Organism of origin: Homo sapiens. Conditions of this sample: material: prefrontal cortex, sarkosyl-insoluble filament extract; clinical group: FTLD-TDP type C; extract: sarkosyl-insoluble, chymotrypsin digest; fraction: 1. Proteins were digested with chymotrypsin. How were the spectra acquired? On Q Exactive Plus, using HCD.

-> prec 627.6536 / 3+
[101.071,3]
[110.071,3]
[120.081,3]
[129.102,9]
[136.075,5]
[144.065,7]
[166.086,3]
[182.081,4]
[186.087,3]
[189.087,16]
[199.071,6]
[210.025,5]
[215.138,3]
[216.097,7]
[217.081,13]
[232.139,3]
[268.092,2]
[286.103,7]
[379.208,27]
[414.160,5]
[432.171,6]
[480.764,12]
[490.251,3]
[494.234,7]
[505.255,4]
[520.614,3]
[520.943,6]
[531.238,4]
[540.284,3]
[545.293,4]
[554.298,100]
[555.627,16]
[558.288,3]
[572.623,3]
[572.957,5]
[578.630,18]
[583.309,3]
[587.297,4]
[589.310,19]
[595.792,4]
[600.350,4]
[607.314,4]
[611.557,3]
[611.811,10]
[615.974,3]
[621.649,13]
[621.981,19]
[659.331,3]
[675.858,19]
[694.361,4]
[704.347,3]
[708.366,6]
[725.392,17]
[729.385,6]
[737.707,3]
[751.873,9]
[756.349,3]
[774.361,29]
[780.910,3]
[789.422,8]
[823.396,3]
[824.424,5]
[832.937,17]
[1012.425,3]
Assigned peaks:
* 166.086 = y1 +F
* 379.208 = y3 +GR
* 494.234 = y4 +N[Deamidated]
* 607.314 = y5 +I
* 708.366 = y6 +T
* 823.396 = y7 +D
* 490.251 = y8++ +R
* 554.298 = y9++ +K
* 611.811 = y10++ +D
* 675.858 = y11++ +K
* 725.392 = y12++ +V
* 789.422 = y13++ +Q
* 832.937 = y14++ +S
* 555.627 = y14+++
* 589.310 = y15+++ +T
* 217.081 = b2 +DT
* 432.171 = b4 +SQ
* 531.238 = b5 +V
* 659.331 = b6 +K
* 774.361 = b7 +D
* 587.297 = b10++ +KRD
* 694.361 = b12++ +TI
* 751.873 = b13++ +N[Deamidated]
* 545.293 = y9-H2O++
* 780.910 = y13-NH3++
* 824.424 = y14-NH3++
* 199.071 = b2-H2O
* 286.103 = b3-H2O
* 414.160 = b4-H2O
* 756.349 = b7-H2O
* 189.087 = a2
* 621.649 = precursor-H2O+++
* 621.981 = precursor-NH3+++
* 215.138 = internal TI
* 216.097 = internal SQ
* 101.071 = Q immonium
* 120.081 = F immonium
Peptide: DTSQVKDKRDTIN[Deamidated]GRF
Conf.: almost certain
Modifications: deamidation on N13 | Calculated mass: 1879.9388 Da | Matched intensity: 77% | Cleavages seen: 14 of 15 | Source protein: Spectrin alpha chain, non-erythrocytic 1 (SPTAN1, Q13813) | Residues: 1731-1746 | Precursor neutral mass: 1879.939 Da